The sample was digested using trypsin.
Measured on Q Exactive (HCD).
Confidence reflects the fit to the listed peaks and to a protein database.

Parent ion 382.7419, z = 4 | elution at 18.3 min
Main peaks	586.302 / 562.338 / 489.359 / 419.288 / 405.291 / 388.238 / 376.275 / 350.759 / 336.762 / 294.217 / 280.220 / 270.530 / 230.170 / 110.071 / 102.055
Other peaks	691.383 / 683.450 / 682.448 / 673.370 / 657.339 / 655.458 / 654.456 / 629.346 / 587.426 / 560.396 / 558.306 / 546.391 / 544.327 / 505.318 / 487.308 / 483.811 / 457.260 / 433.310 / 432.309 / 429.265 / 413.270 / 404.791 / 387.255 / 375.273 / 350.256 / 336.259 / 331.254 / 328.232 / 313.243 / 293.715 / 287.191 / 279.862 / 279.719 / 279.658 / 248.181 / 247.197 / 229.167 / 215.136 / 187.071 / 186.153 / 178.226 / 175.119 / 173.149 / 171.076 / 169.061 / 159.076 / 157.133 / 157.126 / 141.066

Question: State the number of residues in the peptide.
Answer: Number of residues: 7.

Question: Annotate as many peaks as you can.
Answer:
E immonium 102.055
H immonium 110.071
intact tag 230.170
b3(3+) 279.862
b1(2+) 294.217
b2(2+) 350.759
y1 376.275
b3(2+) 419.288
b4(2+) 483.811
y2-18 487.308
y2 505.318
y3-18 544.327
y3 562.338
b1 587.426
y4-18 673.370
y4 691.383

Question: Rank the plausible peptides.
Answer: [TMT6plex]-K[TMT6plex]LHEGEK[TMT6plex]
Estimated confidence: 99%

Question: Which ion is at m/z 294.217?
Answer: Peak at m/z 294.217, assigned b1(2+): the first residue (K), charge 2+.

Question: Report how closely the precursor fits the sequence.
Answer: Expected m/z 382.7420; deviation -0.3 ppm.